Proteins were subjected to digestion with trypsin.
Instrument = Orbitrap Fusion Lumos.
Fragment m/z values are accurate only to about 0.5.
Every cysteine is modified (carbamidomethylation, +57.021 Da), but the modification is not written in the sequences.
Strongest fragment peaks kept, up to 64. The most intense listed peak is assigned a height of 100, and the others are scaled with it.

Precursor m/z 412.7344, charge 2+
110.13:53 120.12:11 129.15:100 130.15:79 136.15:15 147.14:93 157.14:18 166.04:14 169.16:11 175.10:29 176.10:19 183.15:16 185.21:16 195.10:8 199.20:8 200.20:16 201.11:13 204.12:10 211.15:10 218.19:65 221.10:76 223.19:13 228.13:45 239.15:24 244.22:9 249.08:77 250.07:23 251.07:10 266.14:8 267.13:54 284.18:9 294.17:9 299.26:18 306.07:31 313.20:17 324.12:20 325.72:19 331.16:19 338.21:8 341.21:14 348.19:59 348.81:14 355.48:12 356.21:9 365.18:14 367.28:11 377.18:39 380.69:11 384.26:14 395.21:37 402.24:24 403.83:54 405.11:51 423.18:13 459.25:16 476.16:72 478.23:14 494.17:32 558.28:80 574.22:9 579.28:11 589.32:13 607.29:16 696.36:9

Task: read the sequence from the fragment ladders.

The precursor ion (m/z 412.7344, charge 2+) has a neutral mass of 823.454 Da.

y-ion series, C-terminus onward, starting at 19.018 (water plus a proton):
y1 147.14: +128.12 = K/Q
y2 218.19: +71.05 = A
y3 331.16: +112.97 = L/I
y4 402.24: +71.08 = A
y(n) 558.28: +156.04 = possibly R, or G + V
Gap from the last y ion to MH+: 266.18 = possibly E + H

b-ion ladder, read starting at the N-terminus, from a single proton (1.007):
b2 267.13: +266.12 = possibly E + H
b3 324.12: +56.99 = G
b4 423.18: +99.06 = V
b5 494.17: +70.99 = A
b6 607.29: +113.12 = L/I
MH+ minus water minus the last b ion: 199.16 = possibly A + K/Q

From these steps alone: (266.12 Da)GVALA(K/Q). Read L as L or I.

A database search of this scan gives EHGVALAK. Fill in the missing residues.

Gap 266.12 -> EH (266.102)
Calculated mass 823.455 Da; observed 823.454 Da.

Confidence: 99%
Explained peaks: 110.13 imm(H), 129.15 y1-H2O, 147.14 y1, 218.19 y2, 239.15 a2, 249.08 b2-H2O, 267.13 b2, 306.07 b3-H2O, 313.20 y3-H2O, 324.12 b3, 331.16 y3, 348.19 y7²⁺, 402.24 y4, 403.83 p-H2O²⁺, 423.18 b4, 476.16 b5-H2O, 494.17 b5, 558.28 y6, 589.32 b6-H2O, 607.29 b6